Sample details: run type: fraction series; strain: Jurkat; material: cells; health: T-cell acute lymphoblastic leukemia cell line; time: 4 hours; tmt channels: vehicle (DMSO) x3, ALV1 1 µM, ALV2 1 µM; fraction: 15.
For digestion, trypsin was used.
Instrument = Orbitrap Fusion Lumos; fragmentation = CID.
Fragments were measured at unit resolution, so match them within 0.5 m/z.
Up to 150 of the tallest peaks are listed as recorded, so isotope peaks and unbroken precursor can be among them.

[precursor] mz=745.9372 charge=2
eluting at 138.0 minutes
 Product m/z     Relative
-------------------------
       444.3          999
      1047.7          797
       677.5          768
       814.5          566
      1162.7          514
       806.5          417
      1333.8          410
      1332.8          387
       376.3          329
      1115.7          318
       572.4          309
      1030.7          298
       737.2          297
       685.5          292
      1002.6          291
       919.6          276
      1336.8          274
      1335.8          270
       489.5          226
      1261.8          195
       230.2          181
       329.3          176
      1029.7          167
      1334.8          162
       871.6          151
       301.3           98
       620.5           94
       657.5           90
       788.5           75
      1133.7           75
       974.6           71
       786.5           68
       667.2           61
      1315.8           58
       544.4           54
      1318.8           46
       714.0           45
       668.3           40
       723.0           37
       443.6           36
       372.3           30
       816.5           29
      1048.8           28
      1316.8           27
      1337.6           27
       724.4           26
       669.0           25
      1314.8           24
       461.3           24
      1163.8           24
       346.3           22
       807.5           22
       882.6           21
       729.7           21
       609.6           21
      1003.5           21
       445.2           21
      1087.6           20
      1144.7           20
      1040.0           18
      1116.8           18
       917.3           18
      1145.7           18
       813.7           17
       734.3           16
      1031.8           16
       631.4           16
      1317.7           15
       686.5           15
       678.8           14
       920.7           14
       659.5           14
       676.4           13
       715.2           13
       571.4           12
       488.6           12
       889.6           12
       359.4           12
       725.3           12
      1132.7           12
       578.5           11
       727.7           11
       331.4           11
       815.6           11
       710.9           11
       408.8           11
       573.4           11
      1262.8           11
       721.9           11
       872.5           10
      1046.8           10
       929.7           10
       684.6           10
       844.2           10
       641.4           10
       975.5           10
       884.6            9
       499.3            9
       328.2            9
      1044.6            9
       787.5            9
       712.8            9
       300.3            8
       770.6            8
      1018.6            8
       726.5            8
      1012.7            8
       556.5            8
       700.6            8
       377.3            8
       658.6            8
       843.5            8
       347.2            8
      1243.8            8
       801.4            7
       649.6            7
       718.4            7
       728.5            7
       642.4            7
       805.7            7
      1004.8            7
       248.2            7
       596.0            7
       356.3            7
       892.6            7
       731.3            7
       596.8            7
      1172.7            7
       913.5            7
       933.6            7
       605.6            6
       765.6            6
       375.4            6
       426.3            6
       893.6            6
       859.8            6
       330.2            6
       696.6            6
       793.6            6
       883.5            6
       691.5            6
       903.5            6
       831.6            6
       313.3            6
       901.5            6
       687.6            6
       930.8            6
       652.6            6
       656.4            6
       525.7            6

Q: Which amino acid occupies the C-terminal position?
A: Lysine, written K.

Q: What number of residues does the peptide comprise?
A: Residue count: 9.

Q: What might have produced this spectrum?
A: (tmt)-VDQLEGMLK(tmt)
Estimated probability: 99%

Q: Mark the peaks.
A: 301.3 -> a1, 329.3 -> b1, 376.3 -> y1, 377.3 -> y1+i, 444.3 -> b2, 445.2 -> b2+i, 489.5 -> y2, 544.4 -> a3, 572.4 -> b3, 573.4 -> b3+i, 620.5 -> y3, 657.5 -> a4, 677.5 -> y4, 685.5 -> b4, 686.5 -> b4+i, 737.2 -> precursor-18(2+), 786.5 -> a5, 788.5 -> y5-18, 806.5 -> y5, 807.5 -> y5+i, 814.5 -> b5, 815.6 -> b5+i, 871.6 -> b6, 872.5 -> b6+i, 919.6 -> y6, 920.7 -> y6+i, 974.6 -> a7, 1002.6 -> b7, 1003.5 -> b7+i, 1029.7 -> y7-18, 1030.7 -> y7-17, 1031.8 -> y7-17+i, 1047.7 -> y7, 1048.8 -> y7+i, 1087.6 -> a8, 1115.7 -> b8, 1116.8 -> b8+i, 1162.7 -> y8, 1163.8 -> y8+i